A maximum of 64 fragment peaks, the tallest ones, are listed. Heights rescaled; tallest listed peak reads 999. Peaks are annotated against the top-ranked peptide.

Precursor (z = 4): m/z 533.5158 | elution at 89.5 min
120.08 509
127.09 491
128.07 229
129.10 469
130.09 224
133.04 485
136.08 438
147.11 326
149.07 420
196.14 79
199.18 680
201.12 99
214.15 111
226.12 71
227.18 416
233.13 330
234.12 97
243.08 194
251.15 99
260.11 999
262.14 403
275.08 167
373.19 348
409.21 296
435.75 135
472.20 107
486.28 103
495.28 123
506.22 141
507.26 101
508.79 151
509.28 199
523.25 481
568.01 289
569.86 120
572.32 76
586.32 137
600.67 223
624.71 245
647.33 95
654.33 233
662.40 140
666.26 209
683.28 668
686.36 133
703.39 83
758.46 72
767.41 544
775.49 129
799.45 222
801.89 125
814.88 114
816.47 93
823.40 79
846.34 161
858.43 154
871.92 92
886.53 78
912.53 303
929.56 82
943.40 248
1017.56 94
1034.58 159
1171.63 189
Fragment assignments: 120.08: imm. F, 129.10: y1-H2O, 130.09: y1-NH3, 133.04: imm. C(cam), 136.08: imm. Y, 147.11: y1, 199.18: internal IL-CO, 227.18: internal IL, 243.08: b2-NH3, 260.11: b2, 262.14: y2, 275.08: internal C[Carbamidomethyl]N, 373.19: b3, 409.21: y3, 435.75: b7^2+, 472.20: y7^2+, 486.28: b4, 506.22: y4-NH3, 509.28: b8^2+, 523.25: y4, 586.32: b9-NH3^2+, 666.26: y5-NH3, 683.28: y5, 814.88: y12-NH3^2+, 823.40: y12^2+, 846.34: y6, 943.40: y7, 1017.56: b8, 1171.63: b9-NH3
Possible identities:
- MQILVERFK[Carbamyl]PYC[Carbamidomethyl]NFDK: 90%
Modified residues: carbamylation on K9 and carbamidomethylation on C12
Formula: C96H147N25O26S2
Calculated mass: 2130.0391 Da
Matched intensity: 60%
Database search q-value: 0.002
Observed mass: 2130.034 Da
Stretches of unproven order: M1-Q2, V5-R7

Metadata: Enzyme used for proteolysis: trypsin. The spectra come from Orbitrap Exploris 480, and fragmentation was by HCD.